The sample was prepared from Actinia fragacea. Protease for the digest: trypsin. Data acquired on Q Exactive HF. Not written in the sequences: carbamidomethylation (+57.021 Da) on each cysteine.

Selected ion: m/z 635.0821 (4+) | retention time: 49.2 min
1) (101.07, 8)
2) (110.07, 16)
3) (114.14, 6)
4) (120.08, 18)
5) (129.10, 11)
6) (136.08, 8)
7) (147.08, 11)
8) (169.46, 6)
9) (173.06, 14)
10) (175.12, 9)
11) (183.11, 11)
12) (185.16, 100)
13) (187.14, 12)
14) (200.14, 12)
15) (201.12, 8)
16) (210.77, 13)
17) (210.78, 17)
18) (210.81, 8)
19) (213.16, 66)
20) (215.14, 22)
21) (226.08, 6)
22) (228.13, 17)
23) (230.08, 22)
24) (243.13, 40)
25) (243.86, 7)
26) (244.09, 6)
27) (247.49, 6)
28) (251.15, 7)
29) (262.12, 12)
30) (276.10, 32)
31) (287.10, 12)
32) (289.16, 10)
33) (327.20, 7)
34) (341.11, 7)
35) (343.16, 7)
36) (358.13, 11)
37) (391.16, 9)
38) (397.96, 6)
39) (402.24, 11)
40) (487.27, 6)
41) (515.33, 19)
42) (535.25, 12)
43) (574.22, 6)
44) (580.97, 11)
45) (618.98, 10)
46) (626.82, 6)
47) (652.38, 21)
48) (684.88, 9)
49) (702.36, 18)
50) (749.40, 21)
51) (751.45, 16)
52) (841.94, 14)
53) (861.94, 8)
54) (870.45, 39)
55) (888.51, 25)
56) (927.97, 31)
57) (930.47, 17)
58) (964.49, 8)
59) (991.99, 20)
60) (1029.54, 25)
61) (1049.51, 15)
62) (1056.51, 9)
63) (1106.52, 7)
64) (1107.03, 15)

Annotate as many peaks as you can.
185.16 [a2]; 213.16 [b2]; 870.45 [y16++]; 927.97 [y17++]; 888.51 [y8]; 230.08 [int ND]; 652.38 [y6]; 749.40 [y13++]; 991.99 [y19++]; 515.33 [y5]; 228.13 [int IN]; 751.45 [y7]; 110.07 [Imm-H]; 1049.51 [y20++]; 1107.03 [y21++ 13C]; 841.94 [y15++]; 173.06 [int DG]; 200.14 [int IN-CO]; 287.10 [int NDG]; 358.13 [int NDGA]; 402.24 [y4]; 618.98 [y17+++]; 289.16 [y3]; 684.88 [y12++]; 175.12 [y1]; 861.94 [y16-NH3++]; 101.07 [Imm-Q]; 251.15 [int HI]; 343.16 [int IND]; 1106.52 [y21++]; 244.09 [int DGA]; 487.27 [int HIHV]

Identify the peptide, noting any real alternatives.
IVINDGADGGQEVMHIHVHLLGGR, 99%

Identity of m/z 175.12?
The peak at m/z 175.12 is assigned to y1, which represents the last residue (R), charge 1+.

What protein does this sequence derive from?
Histidine triad nucleotide-binding protein 1-like (LOC116301312, A0A6P8IH83, Actinia tenebrosa), residues 85 to 108.

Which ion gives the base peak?
m/z 185.16 represents a2, namely the first 2 residues (IV), charge 1+, minus CO.